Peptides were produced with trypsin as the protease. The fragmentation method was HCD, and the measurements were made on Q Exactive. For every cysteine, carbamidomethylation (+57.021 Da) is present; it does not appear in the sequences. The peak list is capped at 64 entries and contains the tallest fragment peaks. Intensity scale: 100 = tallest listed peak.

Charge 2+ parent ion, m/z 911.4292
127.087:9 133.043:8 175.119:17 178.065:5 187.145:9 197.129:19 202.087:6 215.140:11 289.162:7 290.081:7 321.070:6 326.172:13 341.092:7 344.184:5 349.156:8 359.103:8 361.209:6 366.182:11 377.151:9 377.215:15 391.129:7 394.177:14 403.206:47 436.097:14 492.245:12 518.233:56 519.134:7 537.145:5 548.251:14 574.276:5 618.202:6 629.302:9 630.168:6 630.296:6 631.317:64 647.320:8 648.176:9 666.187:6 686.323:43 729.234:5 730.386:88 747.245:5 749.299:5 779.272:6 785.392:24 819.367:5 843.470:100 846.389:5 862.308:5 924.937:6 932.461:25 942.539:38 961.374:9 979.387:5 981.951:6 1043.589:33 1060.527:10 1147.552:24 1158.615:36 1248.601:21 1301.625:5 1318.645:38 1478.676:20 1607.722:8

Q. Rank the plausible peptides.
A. LTECCDTVIVIDNNR - firm

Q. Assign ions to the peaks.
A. 133.043 = immonium C(cam); 175.119 = y1+; 187.145 = a2+; 197.129 = b2-H2O+; 215.140 = b2+; 289.162 = y2+; 290.081 = EC internal; 321.070 = CC internal; 326.172 = b3-H2O+; 344.184 = b3+; 391.129 = TEC internal; 403.206 = y3+; 436.097 = CCD internal; 518.233 = y4+; 537.145 = CCDT internal; 631.317 = y5+; 730.386 = y6+; 779.272 = b6+; 843.470 = y7+; 862.308 = b7-H2O+; 942.539 = y8+; 961.374 = b8-H2O+; 979.387 = b8+; 1043.589 = y9+; 1158.615 = y10+; 1301.625 = y11-NH3+; 1318.645 = y11+; 1478.676 = y12+; 1607.722 = y13+

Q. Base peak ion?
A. That peak, m/z 843.470, is y7+: the last 7 residues (IVIDNNR), charge 1+.

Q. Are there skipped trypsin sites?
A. Zero missed sites.

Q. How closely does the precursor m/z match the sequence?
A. Against the calculated m/z of 911.4271, the error is +2.3 ppm.